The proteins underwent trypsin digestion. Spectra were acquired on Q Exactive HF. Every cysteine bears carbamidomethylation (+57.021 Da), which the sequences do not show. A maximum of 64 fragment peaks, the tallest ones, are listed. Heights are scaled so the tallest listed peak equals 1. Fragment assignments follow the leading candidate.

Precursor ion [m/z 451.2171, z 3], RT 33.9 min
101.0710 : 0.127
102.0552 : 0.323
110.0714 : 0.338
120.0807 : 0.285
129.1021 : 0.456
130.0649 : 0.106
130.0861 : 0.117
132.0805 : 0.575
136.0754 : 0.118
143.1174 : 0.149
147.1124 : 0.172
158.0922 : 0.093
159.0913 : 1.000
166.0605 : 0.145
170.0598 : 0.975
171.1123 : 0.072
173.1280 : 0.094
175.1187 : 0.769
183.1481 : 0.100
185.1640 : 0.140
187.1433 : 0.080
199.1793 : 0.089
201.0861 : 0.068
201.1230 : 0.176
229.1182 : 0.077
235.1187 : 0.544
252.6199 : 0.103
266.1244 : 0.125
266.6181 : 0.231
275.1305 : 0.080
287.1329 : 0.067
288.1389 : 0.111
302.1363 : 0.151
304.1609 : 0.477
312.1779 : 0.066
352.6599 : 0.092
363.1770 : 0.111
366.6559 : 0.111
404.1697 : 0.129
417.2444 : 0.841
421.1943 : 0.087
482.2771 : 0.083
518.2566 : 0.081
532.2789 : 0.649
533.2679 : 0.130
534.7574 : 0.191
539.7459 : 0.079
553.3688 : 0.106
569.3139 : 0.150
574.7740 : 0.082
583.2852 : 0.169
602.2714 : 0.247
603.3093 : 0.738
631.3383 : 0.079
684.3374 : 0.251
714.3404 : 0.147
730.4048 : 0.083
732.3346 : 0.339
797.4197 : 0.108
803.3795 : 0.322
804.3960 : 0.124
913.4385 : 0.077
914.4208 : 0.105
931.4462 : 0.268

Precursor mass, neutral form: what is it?
1350.629 Da, calculated as (m/z − 1.00728) × 3.

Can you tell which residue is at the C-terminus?
Arginine, symbol R.

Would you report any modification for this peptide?
No.

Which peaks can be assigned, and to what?
y1: 175.1187
y2: 304.1609
y3: 417.2444
y4: 532.2789
y5: 603.3093
y7: 803.3795
y8: 931.4462
y9²⁺: 534.7574
y10²⁺: 583.2852
b3: 421.1943
b4²⁺: 275.1305
y1-NH3: 158.0922
y2-NH3: 287.1329
y6-H2O: 714.3404
y8-H2O: 913.4385
y8-NH3: 914.4208
y10-NH3²⁺: 574.7740
b2-H2O: 266.1244
b4-NH3²⁺: 266.6181
b5-NH3²⁺: 302.1363
b6-NH3²⁺: 366.6559
int. AE: 201.0861
int. DL-CO: 201.1230
int. DL: 229.1182
int. PH: 235.1187
int. PHQ: 363.1770
imm Q: 101.0710
imm E: 102.0552
imm H: 110.0714
imm W: 159.0913

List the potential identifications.
WPHQAEADLER
Confidence: confident

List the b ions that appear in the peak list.
b3 and b4.

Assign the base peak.
At m/z 159.0913 the ion is imm W, which denotes the immonium ion of tryptophan.